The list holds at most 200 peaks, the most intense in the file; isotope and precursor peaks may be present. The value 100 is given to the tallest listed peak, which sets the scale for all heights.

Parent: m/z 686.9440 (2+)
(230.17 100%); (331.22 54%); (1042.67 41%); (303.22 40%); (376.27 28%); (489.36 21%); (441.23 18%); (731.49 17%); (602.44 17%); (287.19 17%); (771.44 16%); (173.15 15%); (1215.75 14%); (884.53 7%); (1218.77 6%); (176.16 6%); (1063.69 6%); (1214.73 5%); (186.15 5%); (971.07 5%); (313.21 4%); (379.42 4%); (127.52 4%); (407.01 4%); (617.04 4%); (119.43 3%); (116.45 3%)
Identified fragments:
m/z 376.27: y1 +K[TMT6plex]
m/z 489.36: y2 +L
m/z 602.44: y3 +I
m/z 731.49: y4 +E
m/z 1042.67: y7 +PTL
m/z 331.22: b1 +[TMT6plex]-T
m/z 771.44: b5
m/z 884.53: b6 +I
m/z 303.22: a1
m/z 441.23: internal-PTLE
m/z 230.17: intact tag
Proposed peptide: [TMT6plex]-TPTLEILK[TMT6plex]
Match confidence: 0.99
Modifications: a TMT 6/10/11-plex tag on the N-terminus and a TMT 6/10/11-plex tag on K8 | Error: -0.6 ppm | Cleavages seen: 5 of 7 | From protein: Tyrosine-protein kinase Fes/Fps (FES, P07332) | Organism: Homo sapiens | Neutral mass: 1371.873 Da | Residues whose order the peaks leave open: P2-L4

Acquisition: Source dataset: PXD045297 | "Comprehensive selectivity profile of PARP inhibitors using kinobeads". The biological source of the sample is Homo sapiens. Sample details: material: lysate mix of HEK293, K-562, HepG2 cells and placenta; method: kinobeads pull-down, TMT labelled. The digestion used trypsin.